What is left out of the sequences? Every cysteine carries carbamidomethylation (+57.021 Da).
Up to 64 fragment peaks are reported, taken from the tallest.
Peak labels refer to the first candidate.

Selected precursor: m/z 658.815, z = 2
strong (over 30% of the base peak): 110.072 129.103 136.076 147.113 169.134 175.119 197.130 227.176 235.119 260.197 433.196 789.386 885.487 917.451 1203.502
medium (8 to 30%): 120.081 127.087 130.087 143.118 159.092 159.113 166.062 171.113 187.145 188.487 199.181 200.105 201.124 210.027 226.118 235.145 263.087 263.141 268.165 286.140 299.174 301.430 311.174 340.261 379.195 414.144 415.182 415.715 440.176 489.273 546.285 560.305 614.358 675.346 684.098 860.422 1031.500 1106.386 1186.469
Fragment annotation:
129.103,y1-H2O
130.087,y1-NH3
143.118,a2
147.113,y1
159.092,W immonium
171.113,b2
260.197,y2
286.140,b3
440.176,b5-NH3
489.273,y4
675.346,y5
789.386,y6
860.422,y7
917.451,y8
1031.500,y9
First choice: LGDNGANWNDIK
Est. probability: 0.99
PTMs: none; Molecular formula: C56H85N17O20; Calculated mass: 1315.6157 Da; Organism: Danio rerio; Specificity: one end was not made by the enzyme; Order not fixed by the main ion series: L1-G2, N9-D10

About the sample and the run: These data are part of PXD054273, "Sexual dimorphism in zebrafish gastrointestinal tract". Organism: Danio rerio. Sample details: material: gastrointestinal tract. Proteolysis: trypsin. Fragmentation: HCD; instrument: Q Exactive HF.